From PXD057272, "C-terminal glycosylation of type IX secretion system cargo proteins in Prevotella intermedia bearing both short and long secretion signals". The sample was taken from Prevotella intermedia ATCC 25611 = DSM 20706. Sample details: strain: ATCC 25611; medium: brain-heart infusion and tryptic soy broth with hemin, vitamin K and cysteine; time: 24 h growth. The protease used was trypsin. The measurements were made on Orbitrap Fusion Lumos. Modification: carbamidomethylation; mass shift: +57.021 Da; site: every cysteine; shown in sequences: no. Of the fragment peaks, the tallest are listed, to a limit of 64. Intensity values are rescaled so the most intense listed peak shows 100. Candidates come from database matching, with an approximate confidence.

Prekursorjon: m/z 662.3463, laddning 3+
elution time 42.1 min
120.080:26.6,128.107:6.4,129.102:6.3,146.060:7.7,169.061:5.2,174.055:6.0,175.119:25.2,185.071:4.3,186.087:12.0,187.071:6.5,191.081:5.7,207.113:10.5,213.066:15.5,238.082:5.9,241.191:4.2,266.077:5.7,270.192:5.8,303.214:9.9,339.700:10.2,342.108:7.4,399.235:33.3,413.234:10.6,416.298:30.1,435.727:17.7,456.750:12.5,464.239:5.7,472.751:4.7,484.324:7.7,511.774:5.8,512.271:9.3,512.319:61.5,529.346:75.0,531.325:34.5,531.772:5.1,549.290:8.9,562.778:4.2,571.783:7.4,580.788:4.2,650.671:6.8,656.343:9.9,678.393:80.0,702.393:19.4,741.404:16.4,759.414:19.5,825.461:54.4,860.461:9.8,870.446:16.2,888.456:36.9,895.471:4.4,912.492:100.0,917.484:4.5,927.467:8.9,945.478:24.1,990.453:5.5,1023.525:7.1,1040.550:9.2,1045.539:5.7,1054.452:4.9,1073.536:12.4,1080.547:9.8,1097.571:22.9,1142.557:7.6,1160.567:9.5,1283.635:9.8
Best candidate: RIELW[+3.9949]GEGQSFFDIKR (good)
Mods: oxidation to kynurenine on W5 | Chemical formula: C90H137N25O26 | Calculated monoisotopic mass: 1984.0167 Da | Error: +0.2 ppm | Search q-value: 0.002 | Measured neutral mass: 1984.017 Da
Annotation:
120.080: imm. F
169.061: int(GE-H2O)
175.119: y1+
186.087: int(GQ)
187.071: int(GE)
270.192: b2+
303.214: y2+
339.700: y5++
399.235: b3+
413.234: y6++
416.298: y3+
435.727: b7-H2O++
456.750: y7++
464.239: b8-H2O++
484.324: a4+
511.774: y8-H2O++
512.271: y8-NH3++
512.319: b4+
531.325: y4+
549.290: y9++
571.783: b10-H2O++
580.788: b10++
656.343: parent-H2O+++
678.393: y5+
702.393: b5+
741.404: b6-H2O+
759.414: b6+
825.461: y6+
860.461: a7+
870.446: b7-H2O+
888.456: b7+
895.471: y7-NH3+
912.492: y7+
917.484: a8+
927.467: b8-H2O+
945.478: b8+
1023.525: y8-NH3+
1040.550: y8+
1045.539: a9+
1073.536: b9+
1080.547: y9-NH3+
1097.571: y9+
1142.557: b10-H2O+
1160.567: b10+
1283.635: y11+